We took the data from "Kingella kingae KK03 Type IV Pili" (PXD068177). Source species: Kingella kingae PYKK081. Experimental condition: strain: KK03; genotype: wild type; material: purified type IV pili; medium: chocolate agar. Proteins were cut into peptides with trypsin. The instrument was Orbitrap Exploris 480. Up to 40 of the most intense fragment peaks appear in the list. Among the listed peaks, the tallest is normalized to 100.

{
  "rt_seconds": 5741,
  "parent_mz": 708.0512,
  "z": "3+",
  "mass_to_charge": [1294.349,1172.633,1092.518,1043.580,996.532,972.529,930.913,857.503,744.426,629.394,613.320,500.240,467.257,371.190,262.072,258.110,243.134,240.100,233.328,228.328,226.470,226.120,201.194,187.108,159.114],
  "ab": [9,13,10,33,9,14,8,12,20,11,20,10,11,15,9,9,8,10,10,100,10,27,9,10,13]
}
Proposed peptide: IEQELPQIQADLDDLLLR - 99%
Modifications: none
Monoisotopic mass: 2121.1317 Da
Source protein: Serine--tRNA ligase (serS, A0AAX2J5Y2)
Residues: 87-104
Observed mass: 2121.132 Da
Fragment ions: 1043.58 -> y9, 744.43 -> y6, 613.32 -> b5, 371.19 -> b3, 972.53 -> y8, 857.50 -> y7, 629.39 -> y5, 500.24 -> b4, 996.53 -> y17-NH3(2+), 243.13 -> b2